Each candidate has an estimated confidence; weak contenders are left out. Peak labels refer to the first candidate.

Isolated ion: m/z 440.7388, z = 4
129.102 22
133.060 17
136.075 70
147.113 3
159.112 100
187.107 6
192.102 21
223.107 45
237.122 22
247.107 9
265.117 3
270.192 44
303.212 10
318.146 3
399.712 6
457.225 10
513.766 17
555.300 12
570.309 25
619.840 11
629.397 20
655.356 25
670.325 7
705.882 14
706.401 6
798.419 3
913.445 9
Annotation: 147.113 y1, 303.212 y2, 555.300 y4, 670.325 y5, 798.419 y6, 399.712 y6 2+, 913.445 y7, 457.225 y7 2+, 513.766 y8 2+, 570.309 y9 2+, 619.840 y10 2+, 655.356 y11 2+, 705.882 y12 2+, 187.107 b2, 129.102 y1-H2O, 159.112 a2, 237.122 int(YT-CO), 247.107 int(YT-H2O), 265.117 int(YT), 136.075 imm. Y
Rank 1: SVYTAVLIDKDHDRK (almost certain)
PTMs: none
Formula: C77H126N22O25
Share of listed intensity explained: 71%
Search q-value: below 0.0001
Residues whose order the peaks leave open: S1-V2, H12-D13

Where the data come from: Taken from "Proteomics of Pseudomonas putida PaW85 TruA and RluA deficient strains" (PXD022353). Organism of origin: Pseudomonas putida KT2440. Experimental condition: strain: PaW85 (KT2440 isogenic); material: whole cells; genotype: wild type; medium: M9 glucose + casamino acids; time: mid-log phase. Cleaved with trypsin. Source instrument: LTQ Orbitrap XL.